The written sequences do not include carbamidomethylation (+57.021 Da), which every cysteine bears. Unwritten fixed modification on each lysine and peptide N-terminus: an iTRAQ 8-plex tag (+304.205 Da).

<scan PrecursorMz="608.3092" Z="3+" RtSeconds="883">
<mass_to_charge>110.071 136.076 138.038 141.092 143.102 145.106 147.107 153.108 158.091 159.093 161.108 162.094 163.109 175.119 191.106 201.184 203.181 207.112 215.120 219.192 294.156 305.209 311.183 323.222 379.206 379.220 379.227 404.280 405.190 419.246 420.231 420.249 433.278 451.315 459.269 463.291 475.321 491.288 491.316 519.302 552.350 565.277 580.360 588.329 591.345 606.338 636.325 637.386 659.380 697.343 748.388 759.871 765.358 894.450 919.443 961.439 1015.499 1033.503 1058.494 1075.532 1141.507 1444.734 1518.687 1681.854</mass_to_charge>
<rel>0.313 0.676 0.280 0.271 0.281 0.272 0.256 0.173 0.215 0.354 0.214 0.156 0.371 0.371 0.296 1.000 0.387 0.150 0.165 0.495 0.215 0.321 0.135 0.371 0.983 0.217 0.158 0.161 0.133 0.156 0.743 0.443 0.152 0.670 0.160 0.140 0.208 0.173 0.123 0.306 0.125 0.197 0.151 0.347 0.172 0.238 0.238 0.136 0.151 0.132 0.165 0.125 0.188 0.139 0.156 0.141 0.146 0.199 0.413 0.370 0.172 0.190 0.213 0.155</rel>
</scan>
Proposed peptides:
- WQEPGRAEADFGR | very strong, 99%
Molecular formula: C73[13C]7H119N24[15N]O24 | Mass error: -0.4 ppm | Cleavages seen: 6 of 12 | Residues whose order the peaks leave open: Q2-E3, P4-R6, A7-E8, A9-D10, F11-G12
Marked peaks: 379.206 y3, 1058.494 y10-NH3, 175.119 y1, 1075.532 y10, 159.093 Imm-W, 158.091 y1-NH3, 565.277 y5, 1444.734 b10, 765.358 y7, 491.288 b1, 591.345 a2, 748.388 b3, 961.439 y9-NH3, 463.291 a1, 311.183 int(PGR)

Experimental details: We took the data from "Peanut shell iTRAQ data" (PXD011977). The sample was obtained from Arachis hypogaea. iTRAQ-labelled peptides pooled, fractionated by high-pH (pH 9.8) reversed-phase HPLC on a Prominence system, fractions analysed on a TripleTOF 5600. Experimental condition: run type: fraction series; material: shell; extract: high-pH reversed-phase peptide fraction; itraq channels: mixed treatment conditions. The protein sample was treated with trypsin for digestion. Instrument for these spectra: TripleTOF 5600.